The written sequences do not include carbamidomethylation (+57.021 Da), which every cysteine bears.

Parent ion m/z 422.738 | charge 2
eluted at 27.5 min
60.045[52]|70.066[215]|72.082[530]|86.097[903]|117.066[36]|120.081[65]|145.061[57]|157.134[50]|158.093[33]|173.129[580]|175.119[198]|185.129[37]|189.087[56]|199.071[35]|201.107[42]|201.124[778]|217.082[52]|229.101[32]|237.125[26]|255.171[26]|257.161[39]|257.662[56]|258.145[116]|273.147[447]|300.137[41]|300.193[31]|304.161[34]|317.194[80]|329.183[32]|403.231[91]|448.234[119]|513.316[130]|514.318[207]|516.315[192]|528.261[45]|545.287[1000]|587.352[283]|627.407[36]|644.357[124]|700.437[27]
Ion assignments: 60.045 (a1); 70.066 (Imm-P); 72.082 (Imm-V); 86.097 (Imm-L/I); 158.093 (y1-NH3); 173.129 (a2); 175.119 (y1); 201.107 (internal PM-CO); 201.124 (b2); 229.101 (internal PM); 273.147 (y5 2+); 300.137 (internal PMA); 300.193 (b3); 317.194 (y3); 448.234 (y4); 528.261 (y5-NH3); 545.287 (y5); 644.357 (y6)
Possible sequences:
1. SLVPMAAR (0.99)
PTMs: none
Molecular formula: C36H65N11O10S
Theoretical neutral mass: 843.4637 Da
Share of listed intensity explained: 76%
Bonds covered: 5 of 7
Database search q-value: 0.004
Protein match: D-alanine--D-alanine ligase (ddl, Q7N149)
Species: Photorhabdus laumondii
Precursor neutral mass: 843.461 Da
Stretches of unproven order: S1-L2

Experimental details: The analysed material came from Photorhabdus laumondii. Peptides were produced with trypsin as the protease. Spectra from Q Exactive.